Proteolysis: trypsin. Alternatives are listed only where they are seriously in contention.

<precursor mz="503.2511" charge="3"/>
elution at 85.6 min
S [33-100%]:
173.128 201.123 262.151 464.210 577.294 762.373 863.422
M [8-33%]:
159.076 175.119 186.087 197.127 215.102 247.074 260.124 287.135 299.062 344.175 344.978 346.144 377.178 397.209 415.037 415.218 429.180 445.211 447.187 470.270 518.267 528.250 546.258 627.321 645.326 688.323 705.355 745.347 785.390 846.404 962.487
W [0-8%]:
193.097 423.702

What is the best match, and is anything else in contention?
TVVDMVTGQLSDSR - 99%

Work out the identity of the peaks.
159.076 TG internal | 173.128 a2 | 175.119 y1 | 186.087 GQ internal | 201.123 b2 | 215.102 VD internal | 247.074 DM internal | 262.151 y2 | 287.135 TGQ internal | 344.175 y6-H2O^2 | 346.144 VDM internal | 377.178 y3 | 397.209 b4-H2O | 415.218 b4 | 423.702 y8-NH3^2 | 445.211 VVDM internal | 447.187 y4-NH3 | 464.210 y4 | 518.267 a5 | 528.250 b5-H2O | 546.258 b5 | 577.294 y5 | 627.321 b6-H2O | 645.326 b6 | 688.323 y6-NH3 | 705.355 y6 | 745.347 y7-NH3 | 762.373 y7 | 785.390 b8-H2O | 863.422 y8 | 962.487 y9

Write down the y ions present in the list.
y1, y2, y3, y4, y5, y6, y7, y8 and y9.

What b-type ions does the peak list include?
b2, b4, b5 and b6.

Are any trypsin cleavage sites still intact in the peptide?
No missed sites.

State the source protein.
Spliceosome-associated protein 130 A (SAP130A, P0DKL4), residues 672 to 685 (not unique: other genes encoding it, 2).